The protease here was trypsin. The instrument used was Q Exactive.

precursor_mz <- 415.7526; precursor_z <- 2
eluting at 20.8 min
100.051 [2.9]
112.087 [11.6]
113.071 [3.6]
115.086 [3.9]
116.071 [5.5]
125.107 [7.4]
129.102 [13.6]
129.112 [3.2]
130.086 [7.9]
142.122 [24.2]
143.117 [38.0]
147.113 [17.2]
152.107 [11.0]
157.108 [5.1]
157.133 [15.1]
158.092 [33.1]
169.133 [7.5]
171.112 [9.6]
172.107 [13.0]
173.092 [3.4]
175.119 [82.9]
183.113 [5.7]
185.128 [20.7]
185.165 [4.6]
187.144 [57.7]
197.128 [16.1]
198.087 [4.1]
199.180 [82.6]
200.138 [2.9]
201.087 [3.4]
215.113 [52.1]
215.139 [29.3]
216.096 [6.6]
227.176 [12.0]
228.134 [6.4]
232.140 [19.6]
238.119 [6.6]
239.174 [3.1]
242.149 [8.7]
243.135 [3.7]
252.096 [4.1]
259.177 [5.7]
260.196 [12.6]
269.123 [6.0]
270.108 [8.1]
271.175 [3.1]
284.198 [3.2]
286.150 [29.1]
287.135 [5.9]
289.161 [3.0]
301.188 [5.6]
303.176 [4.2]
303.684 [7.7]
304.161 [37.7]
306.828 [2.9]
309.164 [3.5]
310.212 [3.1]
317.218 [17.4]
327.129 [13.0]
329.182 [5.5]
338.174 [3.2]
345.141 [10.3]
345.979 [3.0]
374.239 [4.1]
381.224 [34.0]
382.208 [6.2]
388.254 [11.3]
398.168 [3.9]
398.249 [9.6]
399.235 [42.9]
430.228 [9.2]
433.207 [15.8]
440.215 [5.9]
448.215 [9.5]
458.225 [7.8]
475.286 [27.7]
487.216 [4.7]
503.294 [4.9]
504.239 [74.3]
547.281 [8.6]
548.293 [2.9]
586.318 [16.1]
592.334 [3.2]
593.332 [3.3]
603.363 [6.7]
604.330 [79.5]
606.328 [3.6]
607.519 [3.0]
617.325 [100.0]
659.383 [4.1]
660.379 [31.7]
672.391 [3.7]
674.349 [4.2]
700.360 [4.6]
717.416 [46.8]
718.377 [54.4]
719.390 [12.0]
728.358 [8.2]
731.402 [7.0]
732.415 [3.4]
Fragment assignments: [(147.11, "y1 +K"), (260.20, "y2 +L"), (317.22, "y3 +G"), (388.25, "y4 +A"), (475.29, "y5 +S"), (604.33, "y6 +E"), (717.42, "y7 +I"), (227.18, "b2 +II"), (129.10, "y1-H2O"), (130.09, "y1-NH3"), (586.32, "y6-H2O"), (199.18, "a2"), (198.09, "int. SAG-H2O"), (216.10, "int. SAG"), (242.15, "int. AGL"), (329.18, "int. SAGL"), (345.14, "int. ESAG")]
Candidate: IIESAGLK
Conf.: 99%
PTMs: none; Molecular formula: C37H67N9O12; Monoisotopic mass: 829.4909 Da; Error: -0.3 ppm; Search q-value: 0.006